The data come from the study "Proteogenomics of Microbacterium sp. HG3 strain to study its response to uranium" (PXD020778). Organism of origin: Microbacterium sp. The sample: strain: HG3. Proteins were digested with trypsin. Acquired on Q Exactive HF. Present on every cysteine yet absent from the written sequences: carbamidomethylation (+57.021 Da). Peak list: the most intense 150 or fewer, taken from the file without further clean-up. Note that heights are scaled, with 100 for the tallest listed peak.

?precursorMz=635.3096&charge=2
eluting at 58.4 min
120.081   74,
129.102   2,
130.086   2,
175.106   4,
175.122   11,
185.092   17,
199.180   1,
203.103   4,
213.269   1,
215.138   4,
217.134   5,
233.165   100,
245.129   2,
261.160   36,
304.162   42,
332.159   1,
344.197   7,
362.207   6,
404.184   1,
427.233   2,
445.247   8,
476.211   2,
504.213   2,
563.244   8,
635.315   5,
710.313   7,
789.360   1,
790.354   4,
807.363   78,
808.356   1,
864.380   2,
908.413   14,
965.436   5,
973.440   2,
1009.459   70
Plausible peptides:
- FITTPFSGDER (0.99)
Mass error: +0.7 ppm | Backbone bonds with an ion: 8 of 10 | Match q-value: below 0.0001 | Neutral mass: 1268.605 Da
Assignments: 120.081: F immonium | 175.122: y1 | 185.092: int(TT-H2O) | 203.103: int(TT) | 215.138: int(IT) | 217.134: int(PF-CO) | 233.165: a2 | 245.129: int(PF) | 261.160: b2 | 304.162: y2 | 332.159: int(PFS) | 344.197: b3-H2O | 362.207: b3 | 404.184: y7 2+ | 445.247: b4-H2O | 476.211: y4 | 563.244: y5 | 710.313: y6 | 789.360: y7-H2O | 807.363: y7 | 908.413: y8 | 1009.459: y9